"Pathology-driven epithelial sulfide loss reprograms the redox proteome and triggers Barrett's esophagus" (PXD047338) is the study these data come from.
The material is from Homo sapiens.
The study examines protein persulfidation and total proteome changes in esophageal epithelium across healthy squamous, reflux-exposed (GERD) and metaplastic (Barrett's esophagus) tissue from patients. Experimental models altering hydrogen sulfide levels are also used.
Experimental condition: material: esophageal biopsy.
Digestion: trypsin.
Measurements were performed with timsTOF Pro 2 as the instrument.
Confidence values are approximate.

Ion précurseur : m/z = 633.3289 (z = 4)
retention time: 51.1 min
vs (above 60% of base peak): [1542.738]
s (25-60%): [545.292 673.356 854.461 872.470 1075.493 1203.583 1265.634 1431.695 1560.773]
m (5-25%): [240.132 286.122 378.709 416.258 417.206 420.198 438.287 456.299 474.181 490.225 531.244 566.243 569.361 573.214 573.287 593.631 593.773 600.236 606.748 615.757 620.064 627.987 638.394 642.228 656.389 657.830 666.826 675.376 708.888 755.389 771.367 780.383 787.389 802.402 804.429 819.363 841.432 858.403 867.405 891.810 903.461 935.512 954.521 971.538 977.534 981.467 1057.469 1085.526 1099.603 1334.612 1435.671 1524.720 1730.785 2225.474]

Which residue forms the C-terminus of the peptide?
R (arginine).

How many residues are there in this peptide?
22 residues in total.

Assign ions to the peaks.
y13-NH3: 1542.74
y4: 545.29
y9: 1075.49
b8: 872.47
y5: 673.36
y10: 1203.58
y12: 1431.70
b8-H2O: 854.46
y17++: 981.47
y13++: 780.38
y6: 802.40
y3: 416.26
b6: 656.39
b9: 971.54
y13-H2O++: 771.37
y7: 903.46
b5: 569.36
DTEQ internal: 474.18
b2-H2O: 240.13
y10-NH3++: 593.77
y11++: 666.83
b6-H2O: 638.39
b10: 1099.60
b9-NH3: 954.52
y9-H2O: 1057.47

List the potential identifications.
EKVVLSESVQVEKGDTEQEIQR (0.99)

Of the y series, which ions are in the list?
y3, y4, y5, y6, y7, y9, y10, y11, y12, y13 and y17.

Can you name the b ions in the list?
b5, b6, b8, b9 and b10.

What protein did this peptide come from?
Periplakin (PPL, O60437), residues 1497 to 1518.